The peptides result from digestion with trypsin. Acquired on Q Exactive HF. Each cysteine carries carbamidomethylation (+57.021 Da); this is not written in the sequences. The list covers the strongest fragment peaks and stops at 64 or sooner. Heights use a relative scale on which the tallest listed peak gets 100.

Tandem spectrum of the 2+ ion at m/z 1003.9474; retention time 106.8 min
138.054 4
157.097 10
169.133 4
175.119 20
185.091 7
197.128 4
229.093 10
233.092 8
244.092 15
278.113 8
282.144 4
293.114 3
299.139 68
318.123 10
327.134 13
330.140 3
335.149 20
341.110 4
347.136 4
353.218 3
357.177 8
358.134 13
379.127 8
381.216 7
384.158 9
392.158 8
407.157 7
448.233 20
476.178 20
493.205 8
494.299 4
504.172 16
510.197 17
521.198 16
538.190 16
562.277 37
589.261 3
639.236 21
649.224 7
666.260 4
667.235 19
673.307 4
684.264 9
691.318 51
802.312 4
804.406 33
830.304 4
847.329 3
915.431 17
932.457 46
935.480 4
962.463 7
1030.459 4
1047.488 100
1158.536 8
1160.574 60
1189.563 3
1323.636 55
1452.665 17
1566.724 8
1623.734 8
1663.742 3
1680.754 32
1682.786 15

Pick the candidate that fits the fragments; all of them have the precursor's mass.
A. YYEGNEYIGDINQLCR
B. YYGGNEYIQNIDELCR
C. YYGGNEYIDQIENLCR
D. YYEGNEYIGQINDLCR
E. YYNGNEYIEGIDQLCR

Which one? C, YYGGNEYIDQIENLCR. The counts of b and y ions that match are 5 for A, 14 for B, 18 for C, 5 for D and 8 for E.

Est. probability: 99%
What each peak is: 175.119 = y1, 229.093 = int(GGN), 244.092 = int(NE), 278.113 = int(YGG), 293.114 = int(EY), 299.139 = a2, 318.123 = y2-NH3, 327.134 = b2, 335.149 = y2, 357.177 = int(IDQ), 358.134 = int(GGNE), 384.158 = b3, 392.158 = int(YGGN), 407.157 = int(NEY), 448.233 = y3, 538.190 = b5-NH3, 562.277 = y4, 666.260 = b6-H2O, 667.235 = b6-NH3, 673.307 = y5-H2O, 684.264 = b6, 691.318 = y5, 804.406 = y6, 830.304 = b7-NH3, 847.329 = b7, 915.431 = y7-NH3, 932.457 = y7, 1030.459 = y8-NH3, 1047.488 = y8, 1160.574 = y9, 1323.636 = y10, 1452.665 = y11, 1566.724 = y12, 1623.734 = y13, 1663.742 = y14-NH3, 1680.754 = y14